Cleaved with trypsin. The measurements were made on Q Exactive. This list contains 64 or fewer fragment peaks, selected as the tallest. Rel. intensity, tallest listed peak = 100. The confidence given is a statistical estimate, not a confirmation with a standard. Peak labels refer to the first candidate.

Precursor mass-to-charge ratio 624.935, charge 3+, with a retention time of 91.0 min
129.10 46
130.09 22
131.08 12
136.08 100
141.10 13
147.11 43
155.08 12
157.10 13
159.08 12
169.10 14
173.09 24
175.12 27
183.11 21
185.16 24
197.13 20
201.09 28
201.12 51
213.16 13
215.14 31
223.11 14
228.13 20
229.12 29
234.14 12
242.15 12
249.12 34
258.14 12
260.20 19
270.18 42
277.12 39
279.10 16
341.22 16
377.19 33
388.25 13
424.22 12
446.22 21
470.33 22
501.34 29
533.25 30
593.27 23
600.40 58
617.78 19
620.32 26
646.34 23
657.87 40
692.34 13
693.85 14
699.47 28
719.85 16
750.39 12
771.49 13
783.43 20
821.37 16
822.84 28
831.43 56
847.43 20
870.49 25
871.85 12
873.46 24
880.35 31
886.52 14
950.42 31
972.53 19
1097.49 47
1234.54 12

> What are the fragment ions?
136.08 (immonium Y) | 201.12 (a2) | 1097.49 (y9) | 377.19 (y3) | 880.35 (y14 2+) | 950.42 (y8) | 229.12 (b2) | 822.84 (y13 2+) | 175.12 (y1) | 593.27 (y5) | 617.78 (y10 2+) | 821.37 (y7) | 692.34 (y6) | 1234.54 (y10)

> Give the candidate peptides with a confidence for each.
1. IDSC(+57.02)YHFEEVTDAMR: near certain

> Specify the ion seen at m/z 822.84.
The peak at m/z 822.84 is the ion y13 2+, which here means the last 13 residues (SCYHFEEVTDAMR), charge 2+.

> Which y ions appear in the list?
y1, y3, y5, y6, y7, y8, y9, y10, y13 and y14.

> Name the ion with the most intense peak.
m/z 136.08: immonium Y, the immonium ion of tyrosine.